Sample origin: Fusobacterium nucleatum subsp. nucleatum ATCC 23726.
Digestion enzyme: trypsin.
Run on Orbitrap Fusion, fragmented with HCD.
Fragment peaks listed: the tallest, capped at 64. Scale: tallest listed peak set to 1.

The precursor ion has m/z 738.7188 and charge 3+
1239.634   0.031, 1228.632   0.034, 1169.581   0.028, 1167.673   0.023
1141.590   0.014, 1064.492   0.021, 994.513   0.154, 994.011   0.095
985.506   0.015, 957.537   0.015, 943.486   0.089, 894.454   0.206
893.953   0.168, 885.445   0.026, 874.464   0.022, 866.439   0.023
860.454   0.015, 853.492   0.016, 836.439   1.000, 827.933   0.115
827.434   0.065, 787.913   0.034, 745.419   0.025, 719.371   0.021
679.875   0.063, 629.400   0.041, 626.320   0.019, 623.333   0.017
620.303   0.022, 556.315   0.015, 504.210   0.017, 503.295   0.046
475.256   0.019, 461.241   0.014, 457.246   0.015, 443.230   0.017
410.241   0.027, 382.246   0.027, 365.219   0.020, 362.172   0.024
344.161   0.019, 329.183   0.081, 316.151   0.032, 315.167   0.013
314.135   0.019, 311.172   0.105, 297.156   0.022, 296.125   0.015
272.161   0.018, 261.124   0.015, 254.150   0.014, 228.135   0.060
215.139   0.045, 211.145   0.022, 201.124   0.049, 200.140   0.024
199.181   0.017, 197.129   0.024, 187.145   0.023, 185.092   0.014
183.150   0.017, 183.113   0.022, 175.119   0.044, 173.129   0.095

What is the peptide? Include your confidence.
GGITVDPSELSQRELEQLSR 99%

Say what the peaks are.
173.13 -> int TV-CO, 175.12 -> y1, 183.11 -> int TV-H2O, 185.09 -> int PS, 187.15 -> int IT-CO, 197.13 -> int IT-H2O, 200.14 -> a3, 201.12 -> int TV, 215.14 -> int IT, 228.14 -> b3, 254.15 -> int GIT-H2O, 272.16 -> int GIT, 296.13 -> int PSE-H2O, 311.17 -> b4-H2O, 314.14 -> int PSE, 316.15 -> int TVD, 329.18 -> b4, 410.24 -> b5-H2O, 503.30 -> y4, 623.33 -> y10++, 679.88 -> y11++, 745.42 -> y6, 787.91 -> y13++, 827.43 -> y14-H2O++, 827.93 -> y14-NH3++, 836.44 -> y14++, 874.46 -> y7, 885.45 -> y15-NH3++, 893.95 -> y15++, 894.45 -> y15++ isotope, 943.49 -> y16++, 985.51 -> y17-NH3++, 994.01 -> y17++, 994.51 -> y17++ isotope, 1141.59 -> y9-NH3, 1228.63 -> y10-NH3